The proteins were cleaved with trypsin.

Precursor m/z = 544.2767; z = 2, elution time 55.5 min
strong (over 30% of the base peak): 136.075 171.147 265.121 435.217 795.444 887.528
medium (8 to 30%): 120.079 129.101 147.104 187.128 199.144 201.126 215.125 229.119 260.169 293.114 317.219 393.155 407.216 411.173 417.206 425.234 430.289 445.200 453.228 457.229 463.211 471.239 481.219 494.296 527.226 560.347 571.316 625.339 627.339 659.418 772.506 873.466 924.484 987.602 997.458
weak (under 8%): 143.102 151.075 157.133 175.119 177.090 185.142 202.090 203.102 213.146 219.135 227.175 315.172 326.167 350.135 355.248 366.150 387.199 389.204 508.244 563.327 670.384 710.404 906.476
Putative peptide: YEGIMSFLK, 98%
Modified residues: none
Theoretical neutral mass: 1086.5420 Da
Error: -2.9 ppm
Matched intensity: 29%
Backbone bonds with an ion: 5 of 8
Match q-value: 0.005
Observed mass: 1086.539 Da
Residues the ladder does not order: S6-K9
Peak labels:
- 136.08: Imm-Y
- 265.12: a(2)
- 795.44: y(7)
- 120.08: Imm-F
- 129.10: y(1)-H2O
- 625.34: y(5)
- 494.30: y(4)
- 924.48: y(8)
- 293.11: b(2)
- 350.14: b(3)
- 906.48: y(8)-H2O
- 366.15: int. MSF